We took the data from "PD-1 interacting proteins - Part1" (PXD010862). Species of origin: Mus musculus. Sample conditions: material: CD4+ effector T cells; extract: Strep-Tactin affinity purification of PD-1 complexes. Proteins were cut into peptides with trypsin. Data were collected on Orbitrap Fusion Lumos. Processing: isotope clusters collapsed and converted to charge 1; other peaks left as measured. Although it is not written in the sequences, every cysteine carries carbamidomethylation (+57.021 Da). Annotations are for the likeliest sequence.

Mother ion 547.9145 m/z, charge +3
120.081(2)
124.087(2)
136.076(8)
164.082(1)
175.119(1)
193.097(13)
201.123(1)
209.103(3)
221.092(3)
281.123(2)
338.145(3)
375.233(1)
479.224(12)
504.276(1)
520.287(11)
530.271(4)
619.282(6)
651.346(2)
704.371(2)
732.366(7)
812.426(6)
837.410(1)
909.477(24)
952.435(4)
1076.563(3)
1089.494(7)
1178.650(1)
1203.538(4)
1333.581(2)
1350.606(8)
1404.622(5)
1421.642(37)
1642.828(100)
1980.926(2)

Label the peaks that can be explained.
y12 (1421.642) | a2 (193.097) | y11 (1350.606) | Y immonium (136.076) | y9 (1089.494) | y12-17 (1404.622) | y10 (1203.538) | y8 (952.435) | b2 (221.092) | y5 (651.346) | y11-17 (1333.581) | F immonium (120.081) | y1 (175.119) | y4 (504.276) | y7 (837.410) | y3 (375.233)

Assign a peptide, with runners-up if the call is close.
GYAFNHS(+27.99)ADFETVR
ID confidence: strong, 90%
Also possible: nothing close

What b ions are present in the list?
b2.